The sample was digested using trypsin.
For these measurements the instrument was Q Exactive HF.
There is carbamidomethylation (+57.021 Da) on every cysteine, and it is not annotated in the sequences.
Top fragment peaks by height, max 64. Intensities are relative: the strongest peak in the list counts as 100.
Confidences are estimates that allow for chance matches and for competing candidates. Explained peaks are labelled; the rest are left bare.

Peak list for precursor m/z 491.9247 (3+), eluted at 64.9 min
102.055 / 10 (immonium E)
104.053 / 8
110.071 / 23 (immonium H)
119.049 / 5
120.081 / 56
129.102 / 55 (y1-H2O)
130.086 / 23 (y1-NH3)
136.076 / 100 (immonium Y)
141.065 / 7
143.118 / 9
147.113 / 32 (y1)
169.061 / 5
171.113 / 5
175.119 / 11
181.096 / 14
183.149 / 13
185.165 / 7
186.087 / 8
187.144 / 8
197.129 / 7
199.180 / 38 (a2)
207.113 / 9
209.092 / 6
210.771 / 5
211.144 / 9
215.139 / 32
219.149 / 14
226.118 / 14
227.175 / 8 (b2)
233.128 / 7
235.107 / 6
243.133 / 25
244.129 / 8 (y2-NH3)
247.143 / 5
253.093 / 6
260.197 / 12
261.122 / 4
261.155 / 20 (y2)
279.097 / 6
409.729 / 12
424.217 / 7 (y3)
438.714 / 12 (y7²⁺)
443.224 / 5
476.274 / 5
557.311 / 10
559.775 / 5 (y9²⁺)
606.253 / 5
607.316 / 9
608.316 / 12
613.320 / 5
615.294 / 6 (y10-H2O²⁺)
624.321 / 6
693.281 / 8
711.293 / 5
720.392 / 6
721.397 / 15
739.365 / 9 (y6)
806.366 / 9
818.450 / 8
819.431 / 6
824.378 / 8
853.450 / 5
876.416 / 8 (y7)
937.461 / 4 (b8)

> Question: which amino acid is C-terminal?
Lysine [K].

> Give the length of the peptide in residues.
Length: 12 residues.

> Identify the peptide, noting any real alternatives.
ILELEHDSLYNK (99%)

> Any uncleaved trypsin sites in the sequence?
No missed sites.

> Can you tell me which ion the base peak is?
m/z 136.076 represents immonium Y, namely the immonium ion of tyrosine.

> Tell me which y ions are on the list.
y1, y2, y3, y6, y7 and y9.

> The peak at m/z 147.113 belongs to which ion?
Peak at m/z 147.113, assigned y1: the last residue (K), charge 1+.